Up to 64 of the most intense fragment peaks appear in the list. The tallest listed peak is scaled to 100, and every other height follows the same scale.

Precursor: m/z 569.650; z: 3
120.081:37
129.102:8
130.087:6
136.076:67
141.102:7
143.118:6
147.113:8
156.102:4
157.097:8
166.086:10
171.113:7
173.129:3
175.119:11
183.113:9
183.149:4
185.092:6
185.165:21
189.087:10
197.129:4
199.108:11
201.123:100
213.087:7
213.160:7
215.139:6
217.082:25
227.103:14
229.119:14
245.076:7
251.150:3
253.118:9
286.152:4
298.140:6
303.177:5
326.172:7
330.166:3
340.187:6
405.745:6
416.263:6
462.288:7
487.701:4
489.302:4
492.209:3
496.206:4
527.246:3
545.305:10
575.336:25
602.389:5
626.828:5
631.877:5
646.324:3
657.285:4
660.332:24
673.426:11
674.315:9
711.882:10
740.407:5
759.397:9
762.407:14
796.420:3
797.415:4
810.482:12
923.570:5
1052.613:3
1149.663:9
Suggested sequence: DLSELPELHALTAGLK
Posterior probability: 99%
Cleavages seen: 10 of 15; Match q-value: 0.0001; Observed mass: 1705.928 Da; Specificity: one end was not made by the enzyme; Order not shown by the fragments: D1-L2, S3-E4, T12-L15
Matched peaks: 201.123 a2, 575.336 y11(2+), 229.119 b2, 810.482 y8, 673.426 y7, 1149.663 y11, 129.102 y1-18, 147.113 y1, 462.288 y9(2+), 340.187 ELP internal, 130.087 y1-17, 298.140 b3-18, 405.745 y8(2+), 923.570 y9, 631.877 y12(2+), 602.389 y6, 489.302 y5, 1052.613 y10, 330.166 LSE internal

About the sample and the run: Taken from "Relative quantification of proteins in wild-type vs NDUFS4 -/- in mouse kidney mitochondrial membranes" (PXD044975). Sample origin: Mus musculus. The sample: material: kidney mitochondrial membranes; genotype: Ndufs4 knockout (-/-); health: Leigh syndrome model; time: age 4-5 weeks. The proteins underwent trypsin digestion. Acquisition details: instrument Q Exactive HF, fragmentation HCD.